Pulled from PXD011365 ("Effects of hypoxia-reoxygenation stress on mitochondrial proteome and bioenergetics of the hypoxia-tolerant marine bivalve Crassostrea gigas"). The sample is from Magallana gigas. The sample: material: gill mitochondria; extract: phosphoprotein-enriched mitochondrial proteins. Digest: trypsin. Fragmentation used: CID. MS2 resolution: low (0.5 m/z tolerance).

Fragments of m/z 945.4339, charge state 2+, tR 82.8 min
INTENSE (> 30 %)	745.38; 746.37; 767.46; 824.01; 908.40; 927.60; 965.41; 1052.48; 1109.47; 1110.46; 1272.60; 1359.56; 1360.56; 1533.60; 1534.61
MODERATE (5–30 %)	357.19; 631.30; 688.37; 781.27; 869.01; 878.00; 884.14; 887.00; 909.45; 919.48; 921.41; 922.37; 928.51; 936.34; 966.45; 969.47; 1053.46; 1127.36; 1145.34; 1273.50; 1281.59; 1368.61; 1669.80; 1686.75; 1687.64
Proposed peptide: NEIC[Propionamide]SYGSGYGGNSLLGK [90%]
Modified residues: propionamide on C4
Chemical formula: C80H124N22O29S
Bond coverage: 12 of 17
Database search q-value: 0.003
Precursor neutral mass: 1888.853 Da
What each peak is: y6 631.30; y7 +G 688.37; y8 +G 745.38; y9 +Y 908.40; y10 +G 965.41; y11 +S 1052.48; y12 +G 1109.47; y13 +Y 1272.60; y14 +S 1359.56; y15 +C[Propionamide] 1533.60; y15 2+ 767.46; y16 2+ +I 824.01; b3 +NEI 357.19; b6 +C[Propionamide]SY 781.27; b10 1145.34; b16 1686.75; b10-H2O 1127.36; prec-H2O 2+ 936.34; y8 13C 746.37; y9 13C 909.45; y10 13C 966.45; y11 13C 1053.46; y12 13C 1110.46; y13 13C 1273.50; y14 13C 1360.56; y15 13C 1534.61; b16 13C 1687.64